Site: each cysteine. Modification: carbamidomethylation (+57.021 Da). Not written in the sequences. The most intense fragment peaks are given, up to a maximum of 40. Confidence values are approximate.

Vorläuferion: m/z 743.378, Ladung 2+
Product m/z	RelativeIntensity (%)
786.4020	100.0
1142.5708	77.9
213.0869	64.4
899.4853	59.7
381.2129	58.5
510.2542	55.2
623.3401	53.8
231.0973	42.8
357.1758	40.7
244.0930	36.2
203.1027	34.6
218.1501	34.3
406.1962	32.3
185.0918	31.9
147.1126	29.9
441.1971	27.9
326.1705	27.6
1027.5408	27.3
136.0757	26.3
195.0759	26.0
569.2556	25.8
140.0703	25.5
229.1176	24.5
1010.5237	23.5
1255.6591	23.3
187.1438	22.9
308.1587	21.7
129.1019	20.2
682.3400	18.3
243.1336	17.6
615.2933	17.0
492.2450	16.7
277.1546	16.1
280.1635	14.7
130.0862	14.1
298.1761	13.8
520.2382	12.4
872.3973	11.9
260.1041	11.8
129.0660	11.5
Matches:
- ETIDQLYLEYAK (99%)
PTMs: none
Molecular formula: C68H104N14O23
Calculated mass: 1484.7399 Da
Intensity explained: 83%
From protein: Alpha-actinin-1 (ACTN1, P12814)
Observed mass: 1484.741 Da
Peptide ends: one end was not made by the enzyme
Order taken from the database: E1-T2
Fragment assignments: {"y1-H2O": 129.10, "y1-NH3": 130.09, "imm Y": 136.08, "y1": 147.11, "a2": 203.10, "b2-H2O": 213.09, "y2": 218.15, "internal ID": 229.12, "b2": 231.10, "internal LE": 243.13, "internal DQ": 244.09, "internal LY": 277.15, "b3-H2O": 326.17, "internal IDQ": 357.18, "y3": 381.21, "internal YLE": 406.20, "b4-H2O": 441.20, "y4-H2O": 492.25, "y4": 510.25, "internal DQLY": 520.24, "b5-H2O": 569.26, "y5": 623.34, "b6-H2O": 682.34, "y6": 786.40, "y7": 899.49, "y8-NH3": 1010.52, "y8": 1027.54, "y9": 1142.57, "y10": 1255.66}

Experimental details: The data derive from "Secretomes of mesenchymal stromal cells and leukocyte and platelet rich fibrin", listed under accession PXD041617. Sample: Homo sapiens. Protease: trypsin. Mass spectrometer: LTQ Orbitrap Elite. Fragmentation method: HCD.